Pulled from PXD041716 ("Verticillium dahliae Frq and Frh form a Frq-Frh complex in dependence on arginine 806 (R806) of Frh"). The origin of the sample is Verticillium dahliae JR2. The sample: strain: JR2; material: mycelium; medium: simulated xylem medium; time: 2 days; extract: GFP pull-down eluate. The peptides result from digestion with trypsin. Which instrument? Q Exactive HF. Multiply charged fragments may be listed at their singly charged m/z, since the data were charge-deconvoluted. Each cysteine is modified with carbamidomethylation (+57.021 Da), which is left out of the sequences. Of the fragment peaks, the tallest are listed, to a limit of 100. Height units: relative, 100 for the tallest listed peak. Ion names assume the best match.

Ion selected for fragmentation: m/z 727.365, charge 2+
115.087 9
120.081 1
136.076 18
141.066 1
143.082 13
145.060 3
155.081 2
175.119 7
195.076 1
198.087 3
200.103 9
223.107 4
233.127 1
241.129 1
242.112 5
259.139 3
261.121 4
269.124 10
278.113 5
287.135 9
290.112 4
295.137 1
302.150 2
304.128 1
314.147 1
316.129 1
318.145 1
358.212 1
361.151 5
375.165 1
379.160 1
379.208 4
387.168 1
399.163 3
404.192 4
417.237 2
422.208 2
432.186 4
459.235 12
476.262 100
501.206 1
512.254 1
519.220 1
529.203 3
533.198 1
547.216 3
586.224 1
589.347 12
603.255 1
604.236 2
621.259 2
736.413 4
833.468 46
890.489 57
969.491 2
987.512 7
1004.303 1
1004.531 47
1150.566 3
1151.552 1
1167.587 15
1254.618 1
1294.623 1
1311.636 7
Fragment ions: a2 at 115.087 | F immonium at 120.081 | Y immonium at 136.076 | b2 at 143.082 | internal GS at 145.060 | internal GP at 155.081 | y1 at 175.119 | b3 at 200.103 | a4 at 259.139 | b4-H2O at 269.124 | internal YN at 278.113 | b4 at 287.135 | internal GPF at 302.150 | internal PFL at 358.212 | internal AGSY at 379.160 | y3 at 379.208 | y7^2 at 417.237 | b5-H2O at 432.186 | y4-NH3 at 459.235 | y4 at 476.262 | b6-NH3 at 547.216 | y5 at 589.347 | b7-H2O at 603.255 | b7-NH3 at 604.236 | b7 at 621.259 | y6 at 736.413 | y7 at 833.468 | y8 at 890.489 | y9-NH3 at 987.512 | y9 at 1004.531 | y10-NH3 at 1150.566 | y10 at 1167.587 | y11 at 1254.618 | y12-NH3 at 1294.623 | y12 at 1311.636
Candidate: AAGSYNGPFLPGFR (very high, 99%)
PTMs: none; Elemental formula: C68H96N18O18; Matched intensity: 88%; Backbone bonds with an ion: 11 of 13; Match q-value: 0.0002; Neutral mass: 1452.715 Da; Order not shown by the fragments: G12-F13